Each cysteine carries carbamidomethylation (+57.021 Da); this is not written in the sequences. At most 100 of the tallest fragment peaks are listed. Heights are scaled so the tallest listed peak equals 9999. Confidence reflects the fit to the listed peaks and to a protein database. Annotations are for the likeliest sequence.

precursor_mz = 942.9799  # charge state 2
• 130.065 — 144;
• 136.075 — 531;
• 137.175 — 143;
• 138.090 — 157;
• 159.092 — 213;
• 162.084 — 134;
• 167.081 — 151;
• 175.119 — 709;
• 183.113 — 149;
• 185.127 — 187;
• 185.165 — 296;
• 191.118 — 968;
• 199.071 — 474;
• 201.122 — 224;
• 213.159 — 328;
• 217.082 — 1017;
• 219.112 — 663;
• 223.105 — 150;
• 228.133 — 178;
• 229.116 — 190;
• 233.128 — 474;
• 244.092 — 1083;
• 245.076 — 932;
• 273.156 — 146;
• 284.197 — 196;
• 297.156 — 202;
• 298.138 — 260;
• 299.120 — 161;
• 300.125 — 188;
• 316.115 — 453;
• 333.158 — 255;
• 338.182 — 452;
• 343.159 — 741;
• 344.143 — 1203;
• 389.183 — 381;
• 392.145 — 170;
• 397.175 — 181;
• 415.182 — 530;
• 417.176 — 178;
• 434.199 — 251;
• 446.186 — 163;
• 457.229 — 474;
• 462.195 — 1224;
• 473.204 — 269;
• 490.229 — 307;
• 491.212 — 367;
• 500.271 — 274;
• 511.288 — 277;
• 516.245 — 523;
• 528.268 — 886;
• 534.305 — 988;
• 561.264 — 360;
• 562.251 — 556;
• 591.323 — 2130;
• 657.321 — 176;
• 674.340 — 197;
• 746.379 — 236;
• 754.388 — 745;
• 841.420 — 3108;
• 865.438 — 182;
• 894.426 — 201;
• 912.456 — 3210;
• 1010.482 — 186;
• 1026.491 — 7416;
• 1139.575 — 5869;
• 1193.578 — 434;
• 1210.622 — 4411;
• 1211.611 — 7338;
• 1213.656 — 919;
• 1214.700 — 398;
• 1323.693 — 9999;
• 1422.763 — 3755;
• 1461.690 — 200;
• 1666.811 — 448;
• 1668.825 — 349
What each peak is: 136.075 is imm Y, 175.119 is y1, 185.127 is IA internal, 185.165 is VI-CO internal, 191.118 is a2, 201.122 is EV-CO internal, 213.159 is VI internal, 219.112 is b2, 228.133 is LN internal, 229.116 is EV internal, 244.092 is NE internal, 284.197 is VIA internal, 333.158 is b3, 338.182 is y2, 343.159 is NEV internal, 434.199 is a4, 462.195 is b4, 490.229 is FNEV internal, 534.305 is y4, 561.264 is b5, 591.323 is y5, 657.321 is b6-NH3, 674.340 is b6, 754.388 is y6, 841.420 is y7, 912.456 is y8, 1026.491 is y9, 1139.575 is y10, 1193.578 is y11-NH3, 1210.622 is y11, 1323.693 is y12, 1422.763 is y13
ID: AFNEVIALNASYGPVYR with an M+1 precursor [toss-up] / AFN(deam)EVIALNASYGPVYR [long shot]

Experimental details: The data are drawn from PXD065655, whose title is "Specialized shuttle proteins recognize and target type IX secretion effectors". Source species: Flavobacterium johnsoniae. The sample: strain: CJ1827 (streptomycin-resistant derivative of ATCC 17061); material: cell lysate; medium: Casitone Yeast Extract (CYE); extract: anti-GFP co-immunoprecipitation after DSSO cross-linking. The enzyme used for digestion was trypsin. Measurements were performed with Q Exactive Plus as the instrument. Note that fragments of known charge are reported as if singly charged.